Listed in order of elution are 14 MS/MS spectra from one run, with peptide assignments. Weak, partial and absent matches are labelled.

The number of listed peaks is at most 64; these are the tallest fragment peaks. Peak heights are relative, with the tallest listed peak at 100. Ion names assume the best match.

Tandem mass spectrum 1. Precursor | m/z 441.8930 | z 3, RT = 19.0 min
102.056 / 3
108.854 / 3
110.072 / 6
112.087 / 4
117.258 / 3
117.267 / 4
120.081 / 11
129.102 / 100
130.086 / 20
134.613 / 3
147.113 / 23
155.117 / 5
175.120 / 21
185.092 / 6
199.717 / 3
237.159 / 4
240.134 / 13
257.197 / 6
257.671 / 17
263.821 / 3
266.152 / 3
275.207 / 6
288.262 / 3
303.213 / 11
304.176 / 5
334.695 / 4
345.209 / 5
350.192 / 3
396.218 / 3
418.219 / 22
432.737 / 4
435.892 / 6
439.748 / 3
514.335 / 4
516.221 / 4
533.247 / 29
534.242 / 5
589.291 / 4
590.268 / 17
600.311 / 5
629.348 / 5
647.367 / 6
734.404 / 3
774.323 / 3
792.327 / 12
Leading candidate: none found

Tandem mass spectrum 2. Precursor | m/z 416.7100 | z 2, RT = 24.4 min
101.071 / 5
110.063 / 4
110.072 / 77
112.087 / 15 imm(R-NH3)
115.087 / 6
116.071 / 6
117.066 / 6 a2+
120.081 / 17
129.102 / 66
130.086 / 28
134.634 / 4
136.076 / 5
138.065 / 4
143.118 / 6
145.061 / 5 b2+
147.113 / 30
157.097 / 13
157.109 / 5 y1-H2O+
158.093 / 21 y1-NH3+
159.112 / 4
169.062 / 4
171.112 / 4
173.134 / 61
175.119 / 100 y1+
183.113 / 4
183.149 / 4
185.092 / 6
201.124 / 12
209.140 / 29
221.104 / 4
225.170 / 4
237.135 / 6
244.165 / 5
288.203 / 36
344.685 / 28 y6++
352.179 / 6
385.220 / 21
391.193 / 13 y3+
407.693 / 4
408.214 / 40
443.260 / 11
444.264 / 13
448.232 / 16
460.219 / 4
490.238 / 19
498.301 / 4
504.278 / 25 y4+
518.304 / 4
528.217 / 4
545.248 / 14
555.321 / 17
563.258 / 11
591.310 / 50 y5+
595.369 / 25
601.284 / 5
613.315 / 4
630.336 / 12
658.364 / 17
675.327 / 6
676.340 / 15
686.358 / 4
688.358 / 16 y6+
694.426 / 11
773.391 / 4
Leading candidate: GSPSLSER (0.80)

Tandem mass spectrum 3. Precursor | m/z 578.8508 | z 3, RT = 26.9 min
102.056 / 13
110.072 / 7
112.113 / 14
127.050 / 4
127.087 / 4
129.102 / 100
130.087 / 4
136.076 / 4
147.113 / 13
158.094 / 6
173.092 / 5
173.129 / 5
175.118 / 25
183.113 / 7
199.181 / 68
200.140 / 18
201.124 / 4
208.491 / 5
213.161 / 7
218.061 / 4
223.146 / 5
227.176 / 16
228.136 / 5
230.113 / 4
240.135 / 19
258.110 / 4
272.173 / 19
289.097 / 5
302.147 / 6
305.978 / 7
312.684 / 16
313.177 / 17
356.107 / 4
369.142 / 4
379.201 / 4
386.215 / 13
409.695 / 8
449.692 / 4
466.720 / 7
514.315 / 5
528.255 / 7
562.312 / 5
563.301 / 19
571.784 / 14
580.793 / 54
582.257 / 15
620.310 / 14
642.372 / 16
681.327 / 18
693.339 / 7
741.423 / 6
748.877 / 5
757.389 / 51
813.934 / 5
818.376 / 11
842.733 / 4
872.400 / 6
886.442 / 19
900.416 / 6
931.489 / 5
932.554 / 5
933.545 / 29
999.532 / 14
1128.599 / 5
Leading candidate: no confident match

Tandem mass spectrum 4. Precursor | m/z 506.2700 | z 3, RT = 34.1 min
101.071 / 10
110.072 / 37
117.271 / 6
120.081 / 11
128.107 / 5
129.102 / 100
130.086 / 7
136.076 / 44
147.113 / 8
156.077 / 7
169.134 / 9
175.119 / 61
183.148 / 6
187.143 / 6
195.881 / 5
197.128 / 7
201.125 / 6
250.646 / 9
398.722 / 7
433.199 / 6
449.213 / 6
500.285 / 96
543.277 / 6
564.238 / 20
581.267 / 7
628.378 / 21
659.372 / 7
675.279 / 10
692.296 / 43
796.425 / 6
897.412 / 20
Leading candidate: not identified

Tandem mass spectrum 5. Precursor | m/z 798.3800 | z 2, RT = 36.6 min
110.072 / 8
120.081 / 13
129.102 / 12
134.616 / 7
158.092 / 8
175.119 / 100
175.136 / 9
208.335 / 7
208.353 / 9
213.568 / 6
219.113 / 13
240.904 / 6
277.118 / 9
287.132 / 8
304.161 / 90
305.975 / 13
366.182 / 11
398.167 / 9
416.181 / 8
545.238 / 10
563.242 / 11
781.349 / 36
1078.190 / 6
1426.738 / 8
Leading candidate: not identified

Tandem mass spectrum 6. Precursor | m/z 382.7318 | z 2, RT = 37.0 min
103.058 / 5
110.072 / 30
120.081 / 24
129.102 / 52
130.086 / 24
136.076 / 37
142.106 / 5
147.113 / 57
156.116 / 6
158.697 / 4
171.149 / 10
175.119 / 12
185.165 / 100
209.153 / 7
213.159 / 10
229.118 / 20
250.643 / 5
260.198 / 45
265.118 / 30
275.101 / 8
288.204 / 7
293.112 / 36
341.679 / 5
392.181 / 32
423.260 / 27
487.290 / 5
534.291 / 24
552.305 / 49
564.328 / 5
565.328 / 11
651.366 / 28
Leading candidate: no confident match

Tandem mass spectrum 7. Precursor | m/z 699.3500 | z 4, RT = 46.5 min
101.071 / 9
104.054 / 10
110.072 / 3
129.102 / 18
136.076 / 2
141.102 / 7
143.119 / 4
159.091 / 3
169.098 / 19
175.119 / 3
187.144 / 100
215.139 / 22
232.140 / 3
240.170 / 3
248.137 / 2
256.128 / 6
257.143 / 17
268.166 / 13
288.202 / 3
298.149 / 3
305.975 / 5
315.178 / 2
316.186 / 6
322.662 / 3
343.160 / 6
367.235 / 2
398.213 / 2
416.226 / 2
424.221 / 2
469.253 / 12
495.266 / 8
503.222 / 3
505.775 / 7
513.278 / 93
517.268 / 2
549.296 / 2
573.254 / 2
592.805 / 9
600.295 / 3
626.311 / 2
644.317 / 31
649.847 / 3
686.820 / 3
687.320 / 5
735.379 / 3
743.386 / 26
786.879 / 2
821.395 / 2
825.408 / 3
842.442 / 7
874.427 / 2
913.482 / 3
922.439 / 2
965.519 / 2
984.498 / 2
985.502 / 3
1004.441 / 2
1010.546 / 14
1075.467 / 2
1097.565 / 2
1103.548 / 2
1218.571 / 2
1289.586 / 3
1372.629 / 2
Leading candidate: unknown

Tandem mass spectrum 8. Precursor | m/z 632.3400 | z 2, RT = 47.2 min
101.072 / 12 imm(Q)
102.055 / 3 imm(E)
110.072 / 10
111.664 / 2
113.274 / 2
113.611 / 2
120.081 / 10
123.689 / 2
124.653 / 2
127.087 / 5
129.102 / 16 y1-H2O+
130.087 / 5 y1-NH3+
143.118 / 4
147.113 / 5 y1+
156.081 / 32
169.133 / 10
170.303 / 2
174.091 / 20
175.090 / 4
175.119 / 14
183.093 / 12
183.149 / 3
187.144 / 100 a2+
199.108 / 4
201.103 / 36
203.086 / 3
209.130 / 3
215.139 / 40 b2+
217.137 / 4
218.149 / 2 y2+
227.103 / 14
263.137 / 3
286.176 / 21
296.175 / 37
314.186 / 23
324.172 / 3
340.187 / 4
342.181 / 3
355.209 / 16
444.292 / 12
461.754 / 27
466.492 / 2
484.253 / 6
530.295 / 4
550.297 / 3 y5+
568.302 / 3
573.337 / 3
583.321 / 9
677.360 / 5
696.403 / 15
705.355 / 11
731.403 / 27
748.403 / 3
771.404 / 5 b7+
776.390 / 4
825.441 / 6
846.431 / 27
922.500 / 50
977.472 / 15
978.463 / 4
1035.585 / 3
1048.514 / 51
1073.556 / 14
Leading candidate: TLEQNKGKM(ox)AK (0.35)

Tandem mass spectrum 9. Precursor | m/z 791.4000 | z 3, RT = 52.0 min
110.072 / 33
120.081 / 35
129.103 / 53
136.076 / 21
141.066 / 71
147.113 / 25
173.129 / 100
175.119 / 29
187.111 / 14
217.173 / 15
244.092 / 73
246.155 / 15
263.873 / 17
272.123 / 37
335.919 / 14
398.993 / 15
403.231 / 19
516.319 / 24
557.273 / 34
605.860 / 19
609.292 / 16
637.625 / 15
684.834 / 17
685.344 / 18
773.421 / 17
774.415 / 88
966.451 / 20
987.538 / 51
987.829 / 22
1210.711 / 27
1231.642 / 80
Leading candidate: not identified

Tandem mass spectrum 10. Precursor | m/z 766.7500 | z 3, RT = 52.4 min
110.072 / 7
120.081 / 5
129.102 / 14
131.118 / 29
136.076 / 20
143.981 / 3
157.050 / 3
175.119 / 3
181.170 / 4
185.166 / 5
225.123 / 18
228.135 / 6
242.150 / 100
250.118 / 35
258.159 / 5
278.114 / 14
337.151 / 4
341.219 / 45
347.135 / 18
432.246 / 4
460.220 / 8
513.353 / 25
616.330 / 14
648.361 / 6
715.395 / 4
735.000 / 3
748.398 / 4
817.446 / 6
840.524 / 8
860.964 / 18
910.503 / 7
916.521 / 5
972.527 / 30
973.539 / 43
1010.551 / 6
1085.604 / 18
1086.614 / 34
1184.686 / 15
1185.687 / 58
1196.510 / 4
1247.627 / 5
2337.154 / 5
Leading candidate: unidentified

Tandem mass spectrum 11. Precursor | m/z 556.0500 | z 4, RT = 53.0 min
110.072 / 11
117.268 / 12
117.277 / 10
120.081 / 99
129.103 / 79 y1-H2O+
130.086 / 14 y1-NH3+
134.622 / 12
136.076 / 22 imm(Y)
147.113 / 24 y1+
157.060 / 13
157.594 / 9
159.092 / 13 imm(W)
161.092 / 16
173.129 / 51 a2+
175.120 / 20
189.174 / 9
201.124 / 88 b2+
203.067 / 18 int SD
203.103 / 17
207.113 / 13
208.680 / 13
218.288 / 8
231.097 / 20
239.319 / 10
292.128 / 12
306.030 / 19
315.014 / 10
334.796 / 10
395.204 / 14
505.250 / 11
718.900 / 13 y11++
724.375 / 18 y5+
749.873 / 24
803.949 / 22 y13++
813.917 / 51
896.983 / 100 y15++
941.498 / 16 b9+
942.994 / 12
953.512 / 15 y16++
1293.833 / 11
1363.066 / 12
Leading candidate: LSDIGEGIREVTVKEWYVK (0.90)
Theoretical neutral mass: 2220.1790 Da; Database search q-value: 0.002; Residues the ladder does not order: L1-S2, G5-E6, G7-I8, E10-K14, E15-V18

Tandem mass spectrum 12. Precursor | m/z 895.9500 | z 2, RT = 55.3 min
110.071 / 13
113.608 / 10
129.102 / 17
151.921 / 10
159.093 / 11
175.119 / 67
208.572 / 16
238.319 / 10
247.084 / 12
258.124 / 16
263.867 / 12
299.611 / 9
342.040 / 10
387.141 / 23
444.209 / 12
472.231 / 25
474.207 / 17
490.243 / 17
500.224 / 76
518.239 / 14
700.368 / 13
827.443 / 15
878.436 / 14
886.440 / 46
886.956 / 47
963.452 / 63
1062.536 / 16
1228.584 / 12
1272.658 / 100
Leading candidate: none found

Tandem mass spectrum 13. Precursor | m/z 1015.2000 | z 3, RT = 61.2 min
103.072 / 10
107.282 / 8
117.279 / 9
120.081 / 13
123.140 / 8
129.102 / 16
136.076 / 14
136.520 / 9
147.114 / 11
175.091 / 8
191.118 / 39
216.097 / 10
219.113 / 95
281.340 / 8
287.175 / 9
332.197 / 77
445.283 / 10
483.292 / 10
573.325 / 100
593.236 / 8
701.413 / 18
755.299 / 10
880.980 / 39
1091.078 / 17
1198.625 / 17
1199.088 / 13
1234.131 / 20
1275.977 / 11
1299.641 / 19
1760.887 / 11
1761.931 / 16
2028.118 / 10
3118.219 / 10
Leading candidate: none found

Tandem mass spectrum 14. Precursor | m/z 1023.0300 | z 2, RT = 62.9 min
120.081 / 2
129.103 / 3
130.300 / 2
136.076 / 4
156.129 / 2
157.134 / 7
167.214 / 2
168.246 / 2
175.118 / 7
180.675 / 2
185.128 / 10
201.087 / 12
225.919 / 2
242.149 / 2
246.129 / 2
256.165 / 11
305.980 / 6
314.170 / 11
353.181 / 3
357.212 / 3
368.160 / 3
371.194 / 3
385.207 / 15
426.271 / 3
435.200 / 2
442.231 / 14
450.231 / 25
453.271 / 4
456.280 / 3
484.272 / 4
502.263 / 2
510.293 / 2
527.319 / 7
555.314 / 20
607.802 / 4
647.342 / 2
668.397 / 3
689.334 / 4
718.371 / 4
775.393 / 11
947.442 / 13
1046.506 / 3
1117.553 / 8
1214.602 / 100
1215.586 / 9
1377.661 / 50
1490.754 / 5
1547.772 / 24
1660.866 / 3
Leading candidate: unidentified

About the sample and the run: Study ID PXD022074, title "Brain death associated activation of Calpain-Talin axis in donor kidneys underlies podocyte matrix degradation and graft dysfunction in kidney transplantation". Derived from Homo sapiens. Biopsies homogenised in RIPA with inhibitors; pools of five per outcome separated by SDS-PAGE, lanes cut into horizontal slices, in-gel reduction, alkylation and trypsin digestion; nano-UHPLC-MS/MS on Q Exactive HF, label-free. Conditions of this sample: run type: fraction series; material: kidney cortex biopsy, pooled; fraction: gel slice 13. Cleavage enzyme: trypsin. Spectra from Q Exactive HF.